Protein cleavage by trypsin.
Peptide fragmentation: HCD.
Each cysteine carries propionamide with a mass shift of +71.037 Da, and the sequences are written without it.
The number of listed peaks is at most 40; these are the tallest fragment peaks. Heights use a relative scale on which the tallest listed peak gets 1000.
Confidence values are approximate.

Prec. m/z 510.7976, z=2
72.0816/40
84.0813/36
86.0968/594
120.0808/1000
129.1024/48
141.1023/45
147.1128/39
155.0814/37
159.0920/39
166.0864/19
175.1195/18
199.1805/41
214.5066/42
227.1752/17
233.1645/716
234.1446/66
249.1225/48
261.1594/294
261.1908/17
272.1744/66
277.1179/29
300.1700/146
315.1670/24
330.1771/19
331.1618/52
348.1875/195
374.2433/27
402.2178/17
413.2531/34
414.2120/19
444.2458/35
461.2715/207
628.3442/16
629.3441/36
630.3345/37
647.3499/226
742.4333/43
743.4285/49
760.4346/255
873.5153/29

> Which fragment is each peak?
84.0813 Imm-K-NH3, 86.0968 Imm-L/I, 120.0808 Imm-F, 129.1024 y1-H2O, 147.1128 y1, 159.0920 Imm-W, 199.1805 int(LL-CO), 227.1752 int(LL), 233.1645 a2, 234.1446 y2, 261.1594 b2, 272.1744 int(LW-CO), 300.1700 int(LW), 315.1670 int(LNS), 330.1771 y3-H2O, 331.1618 y3-NH3, 348.1875 y3, 374.2433 b3, 413.2531 int(LLW), 414.2120 int(WLN), 444.2458 y4-NH3, 461.2715 y4, 629.3441 y5-H2O, 647.3499 y5, 760.4346 y6, 873.5153 y7

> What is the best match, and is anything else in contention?
FLLWLNSK
Confidence: 0.99